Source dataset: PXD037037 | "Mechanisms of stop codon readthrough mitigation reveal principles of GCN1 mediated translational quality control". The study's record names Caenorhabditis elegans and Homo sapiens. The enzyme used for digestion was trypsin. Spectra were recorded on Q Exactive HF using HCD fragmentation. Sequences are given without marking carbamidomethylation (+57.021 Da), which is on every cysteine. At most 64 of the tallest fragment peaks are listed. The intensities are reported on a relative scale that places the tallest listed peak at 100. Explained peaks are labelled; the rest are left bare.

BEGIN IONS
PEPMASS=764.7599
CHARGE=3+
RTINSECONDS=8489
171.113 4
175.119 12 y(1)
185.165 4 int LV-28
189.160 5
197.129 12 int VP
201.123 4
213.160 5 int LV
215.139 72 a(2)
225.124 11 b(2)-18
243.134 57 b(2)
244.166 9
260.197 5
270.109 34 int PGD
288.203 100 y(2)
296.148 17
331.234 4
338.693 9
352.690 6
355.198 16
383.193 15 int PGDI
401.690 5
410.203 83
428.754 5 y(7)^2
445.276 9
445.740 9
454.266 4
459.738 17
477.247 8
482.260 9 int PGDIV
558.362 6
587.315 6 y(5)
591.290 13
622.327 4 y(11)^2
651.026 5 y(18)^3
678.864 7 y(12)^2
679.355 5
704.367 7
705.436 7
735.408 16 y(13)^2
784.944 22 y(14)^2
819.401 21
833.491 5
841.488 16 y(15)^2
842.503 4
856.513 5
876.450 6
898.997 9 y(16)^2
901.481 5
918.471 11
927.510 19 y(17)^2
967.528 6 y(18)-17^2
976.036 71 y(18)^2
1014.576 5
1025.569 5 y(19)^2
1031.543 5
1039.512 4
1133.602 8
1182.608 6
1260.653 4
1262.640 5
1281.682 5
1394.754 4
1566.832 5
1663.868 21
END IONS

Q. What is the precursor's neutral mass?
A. That works out to 2291.258 Da: (m/z − 1.00728) × 3.

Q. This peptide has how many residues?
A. The peptide has 21 residues.

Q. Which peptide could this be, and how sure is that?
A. ELVPGDIVLLNTGDRIPSDLR [firm]